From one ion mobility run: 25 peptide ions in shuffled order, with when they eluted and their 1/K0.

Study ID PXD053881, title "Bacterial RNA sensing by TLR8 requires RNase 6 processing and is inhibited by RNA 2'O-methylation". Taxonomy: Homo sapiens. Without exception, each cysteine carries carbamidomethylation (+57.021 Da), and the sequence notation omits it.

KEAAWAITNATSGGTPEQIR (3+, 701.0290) RT 47.4 min; 1/K0 = 0.875
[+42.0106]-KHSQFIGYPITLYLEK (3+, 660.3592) RT 76.8 min; 1/K0 = 0.856
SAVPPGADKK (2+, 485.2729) RT 4.2 min; 1/K0 = 0.817
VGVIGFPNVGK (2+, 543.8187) RT 60.5 min; 1/K0 = 0.876
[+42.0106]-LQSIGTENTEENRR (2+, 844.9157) RT 20.8 min; 1/K0 = 1.043
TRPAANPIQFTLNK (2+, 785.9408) RT 44.9 min; 1/K0 = 1.031
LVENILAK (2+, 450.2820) RT 38.0 min; 1/K0 = 0.818
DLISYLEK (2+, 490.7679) RT 70.9 min; 1/K0 = 0.839
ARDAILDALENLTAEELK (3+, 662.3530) RT 89.4 min; 1/K0 = 0.891
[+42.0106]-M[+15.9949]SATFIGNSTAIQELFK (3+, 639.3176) RT 82.3 min; 1/K0 = 0.810
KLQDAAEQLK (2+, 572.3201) RT 14.9 min; 1/K0 = 0.904
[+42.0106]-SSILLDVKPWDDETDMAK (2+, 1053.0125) RT 80.9 min; 1/K0 = 1.214
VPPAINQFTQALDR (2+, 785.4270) RT 73.3 min; 1/K0 = 1.027
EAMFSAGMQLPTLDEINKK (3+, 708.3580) RT 76.9 min; 1/K0 = 0.926
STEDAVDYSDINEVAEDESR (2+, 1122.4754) RT 59.4 min; 1/K0 = 1.189
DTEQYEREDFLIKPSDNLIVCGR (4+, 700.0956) RT 70.2 min; 1/K0 = 0.914
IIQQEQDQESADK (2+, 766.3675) RT 8.5 min; 1/K0 = 0.997
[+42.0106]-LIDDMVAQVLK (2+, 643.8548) RT 87.1 min; 1/K0 = 0.963
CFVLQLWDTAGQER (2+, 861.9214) RT 83.2 min; 1/K0 = 1.071
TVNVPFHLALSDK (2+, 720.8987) RT 64.7 min; 1/K0 = 1.031
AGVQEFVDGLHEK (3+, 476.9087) RT 49.1 min; 1/K0 = 0.771
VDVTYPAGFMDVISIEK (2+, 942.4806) RT 86.6 min; 1/K0 = 1.147
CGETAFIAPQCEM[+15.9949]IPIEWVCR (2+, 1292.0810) RT 84.5 min; 1/K0 = 1.304
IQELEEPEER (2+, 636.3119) RT 23.8 min; 1/K0 = 0.931
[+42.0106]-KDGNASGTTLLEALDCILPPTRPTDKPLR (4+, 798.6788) RT 85.7 min; 1/K0 = 0.962